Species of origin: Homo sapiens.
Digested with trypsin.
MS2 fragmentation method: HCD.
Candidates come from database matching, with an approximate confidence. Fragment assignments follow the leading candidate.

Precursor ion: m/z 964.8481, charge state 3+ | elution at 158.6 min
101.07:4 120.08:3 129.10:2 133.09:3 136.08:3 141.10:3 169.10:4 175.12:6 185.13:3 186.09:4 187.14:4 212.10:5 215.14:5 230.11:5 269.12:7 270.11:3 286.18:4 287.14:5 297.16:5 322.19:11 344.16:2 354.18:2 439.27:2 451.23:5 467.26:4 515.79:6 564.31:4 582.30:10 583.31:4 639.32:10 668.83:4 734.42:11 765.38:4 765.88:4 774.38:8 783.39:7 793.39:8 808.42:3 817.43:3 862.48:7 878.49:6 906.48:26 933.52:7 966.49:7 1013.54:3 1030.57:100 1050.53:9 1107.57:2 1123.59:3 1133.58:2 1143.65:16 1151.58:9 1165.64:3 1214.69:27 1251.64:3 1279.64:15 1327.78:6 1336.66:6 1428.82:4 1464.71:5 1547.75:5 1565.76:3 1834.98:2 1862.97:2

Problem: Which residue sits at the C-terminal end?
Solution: Arginine [R].

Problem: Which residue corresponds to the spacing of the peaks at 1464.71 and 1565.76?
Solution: A difference of 101.05 is observed; it matches threonine (T), residue mass 101.05.

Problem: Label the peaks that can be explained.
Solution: 101.07: immonium Q; 120.08: immonium F; 141.10: int. PA-CO; 169.10: int. PA; 175.12: y1; 185.13: int. IA; 186.09: int. QG; 187.14: int. TI-CO; 212.10: int. GPG; 215.14: int. TI; 230.11: int. TQ; 269.12: int. TQG-H2O; 286.18: int. TIA; 287.14: int. TQG; 297.16: int. PAQ; 322.19: y2; 354.18: int. PAQG; 451.23: y3; 467.26: y8^2; 515.79: y9^2; 564.31: y4; 582.30: b5; 639.32: b6; 668.83: b14^2; 734.42: y6; 774.38: b16-H2O^2; 783.39: b16^2; 793.39: b8; 862.48: y7; 878.49: a9; 906.48: b9; 933.52: y8; 1013.54: y9-NH3; 1030.57: y9; 1050.53: b11; 1123.59: a12; 1133.58: b12-H2O; 1143.65: y10; 1151.58: b12; 1214.69: y11; 1251.64: a13; 1279.64: b13; 1327.78: y12; 1336.66: b14; 1428.82: y13; 1464.71: b15; 1547.75: b16-H2O; 1565.76: b16; 1834.98: a19; 1862.97: b19

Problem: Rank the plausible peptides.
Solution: (-17.03)-QTVNRGPGLGSTQGQTIALPAQGLIEFR
Confidence in the match: 99%

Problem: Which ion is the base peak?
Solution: The peak at m/z 1030.57 belongs to y9, i.e. the last 9 residues (PAQGLIEFR), charge 1+.

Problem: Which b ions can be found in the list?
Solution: b5, b6, b8, b9, b11, b12, b13, b14, b15, b16 and b19.

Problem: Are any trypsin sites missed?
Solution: 1 altogether: after R5.

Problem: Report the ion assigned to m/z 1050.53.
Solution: The peak at m/z 1050.53 is the ion b11, which here means the first 11 residues (QTVNRGPGLGS), charge 1+.